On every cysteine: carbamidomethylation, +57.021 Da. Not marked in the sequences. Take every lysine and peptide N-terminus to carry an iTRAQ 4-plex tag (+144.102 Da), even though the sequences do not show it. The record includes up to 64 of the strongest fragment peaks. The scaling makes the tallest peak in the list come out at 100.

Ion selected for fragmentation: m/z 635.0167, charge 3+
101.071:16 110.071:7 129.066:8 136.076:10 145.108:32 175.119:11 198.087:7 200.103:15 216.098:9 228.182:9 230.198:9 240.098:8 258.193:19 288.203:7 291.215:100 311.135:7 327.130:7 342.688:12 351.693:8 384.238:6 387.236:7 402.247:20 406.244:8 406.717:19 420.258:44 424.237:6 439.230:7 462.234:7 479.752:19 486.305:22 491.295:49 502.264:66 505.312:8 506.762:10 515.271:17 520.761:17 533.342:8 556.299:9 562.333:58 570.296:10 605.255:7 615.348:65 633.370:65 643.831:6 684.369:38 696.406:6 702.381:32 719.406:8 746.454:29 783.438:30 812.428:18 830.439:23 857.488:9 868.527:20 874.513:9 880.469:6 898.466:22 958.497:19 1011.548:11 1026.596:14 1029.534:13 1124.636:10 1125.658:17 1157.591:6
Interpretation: IEDLSQQAQLAAAEK
Assignment confidence: secure, 99%
Molecular formula: C76[13C]6H139N21[15N]2O28
Theoretical neutral mass: 1902.0302 Da
Intensity explained: 65%
Bonds covered: 14 of 14
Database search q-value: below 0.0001
From protein: Nascent polypeptide-associated complex subunit alpha (Naca, Q60817)
Protein's organism: Mus musculus
Observed mass: 1902.028 Da
Residues whose order the peaks leave open: none
Labelled peaks: 101.071 (imm(Q)); 145.108 (cleaved tag); 198.087 (internal-SQ-18); 200.103 (internal-QA); 216.098 (internal-SQ); 230.198 (a1); 258.193 (b1); 291.215 (y1); 387.236 (b2); 402.247 (y2-18); 420.258 (y2); 491.295 (y3); 502.264 (b3); 562.333 (y4); 615.348 (b4); 633.370 (y5); 684.369 (b5-18); 702.381 (b5); 746.454 (y6); 812.428 (b6-18); 830.439 (b6); 857.488 (y7-17); 874.513 (y7); 958.497 (b7); 1029.534 (b8); 1157.591 (b9)

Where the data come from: organism=Mus musculus. Recorded for this sample: material: sperm; itraq mix: Cmtm4 knockout and wild type. Protease used: trypsin. The experiment used Q Exactive as its mass spectrometer.